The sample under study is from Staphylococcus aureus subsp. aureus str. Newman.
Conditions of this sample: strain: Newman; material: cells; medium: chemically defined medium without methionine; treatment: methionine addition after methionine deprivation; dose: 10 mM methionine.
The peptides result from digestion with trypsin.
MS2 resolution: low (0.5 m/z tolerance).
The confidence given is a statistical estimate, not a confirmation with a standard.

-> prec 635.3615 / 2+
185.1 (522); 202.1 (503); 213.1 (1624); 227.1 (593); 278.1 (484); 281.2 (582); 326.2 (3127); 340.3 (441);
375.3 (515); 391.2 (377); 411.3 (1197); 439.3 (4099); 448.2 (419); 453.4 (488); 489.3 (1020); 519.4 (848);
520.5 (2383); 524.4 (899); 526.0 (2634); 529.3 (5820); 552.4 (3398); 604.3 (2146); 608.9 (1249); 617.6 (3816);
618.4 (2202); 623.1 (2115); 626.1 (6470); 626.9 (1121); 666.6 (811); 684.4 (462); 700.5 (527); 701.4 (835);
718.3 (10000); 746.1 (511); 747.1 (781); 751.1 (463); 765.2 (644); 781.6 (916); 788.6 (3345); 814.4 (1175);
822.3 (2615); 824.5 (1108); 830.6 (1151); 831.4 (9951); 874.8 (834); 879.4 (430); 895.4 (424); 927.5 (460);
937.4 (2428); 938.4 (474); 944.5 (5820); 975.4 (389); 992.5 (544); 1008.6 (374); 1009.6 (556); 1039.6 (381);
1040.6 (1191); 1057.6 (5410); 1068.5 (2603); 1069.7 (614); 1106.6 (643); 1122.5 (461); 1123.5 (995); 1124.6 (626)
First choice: IVLLLNDNNNK
Posterior probability: 99%
PTMs: none | Molecular formula: C55H96N16O18 | Theoretical neutral mass: 1268.7089 Da | Mass error: -0.3 ppm | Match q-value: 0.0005 | Taxon: Staphylococcus aureus | Order not shown by the fragments: I1-V2
Fragment assignments: 375.3 [y3]; 489.3 [y4]; 604.3 [y5]; 718.3 [y6]; 831.4 [y7]; 944.5 [y8]; 1057.6 [y9]; 529.3 [y9(2+)]; 213.1 [b2]; 326.2 [b3]; 439.3 [b4]; 552.4 [b5]; 666.6 [b6]; 781.6 [b7]; 895.4 [b8]; 1009.6 [b9]; 1123.5 [b10]; 814.4 [y7-NH3]; 927.5 [y8-NH3]; 1039.6 [y9-H2O]; 1040.6 [y9-NH3]; 520.5 [y9-H2O(2+)]; 992.5 [b9-NH3]; 1106.6 [b10-NH3]; 185.1 [a2]; 411.3 [a4]; 626.1 [prec-H2O(2+)]; 1124.6 [b10 iso1]